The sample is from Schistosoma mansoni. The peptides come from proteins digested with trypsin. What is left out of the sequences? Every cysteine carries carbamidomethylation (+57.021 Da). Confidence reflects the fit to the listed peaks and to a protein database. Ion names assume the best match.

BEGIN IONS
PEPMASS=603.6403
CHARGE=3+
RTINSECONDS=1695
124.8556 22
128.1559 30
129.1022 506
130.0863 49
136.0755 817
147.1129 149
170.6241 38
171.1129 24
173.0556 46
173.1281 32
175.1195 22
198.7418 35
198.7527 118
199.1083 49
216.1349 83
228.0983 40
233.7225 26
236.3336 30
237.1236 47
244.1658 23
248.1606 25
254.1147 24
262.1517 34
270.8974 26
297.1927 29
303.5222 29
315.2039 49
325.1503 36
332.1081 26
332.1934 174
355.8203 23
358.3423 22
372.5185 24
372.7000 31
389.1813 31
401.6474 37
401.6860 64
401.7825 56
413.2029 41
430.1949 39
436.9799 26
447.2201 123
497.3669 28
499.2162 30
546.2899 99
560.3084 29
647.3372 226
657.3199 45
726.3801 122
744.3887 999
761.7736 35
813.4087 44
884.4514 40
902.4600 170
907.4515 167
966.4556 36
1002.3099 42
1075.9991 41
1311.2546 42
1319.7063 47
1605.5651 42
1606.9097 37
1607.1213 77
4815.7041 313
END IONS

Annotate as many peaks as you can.
744.3887 (b8); 136.0755 (immonium Y); 129.1022 (y1-H2O); 647.3372 (y6); 332.1934 (y3); 902.4600 (b10); 907.4515 (y8); 147.1129 (y1); 447.2201 (y4); 726.3801 (b8-H2O); 546.2899 (y5); 216.1349 (b2); 130.0863 (y1-NH3); 199.1083 (b2-NH3); 315.2039 (b3); 173.0556 (internal-DG); 813.4087 (b9-H2O); 413.2029 (internal-PTVD); 884.4514 (b10-H2O); 430.1949 (y4-NH3); 372.7000 (b8^2); 297.1927 (b3-H2O)

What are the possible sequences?
SKVPSSASSAYPTVDGQK
Chance of being right: 99%

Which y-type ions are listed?
y1, y3, y4, y5, y6 and y8.

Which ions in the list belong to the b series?
b2, b3, b8 and b10.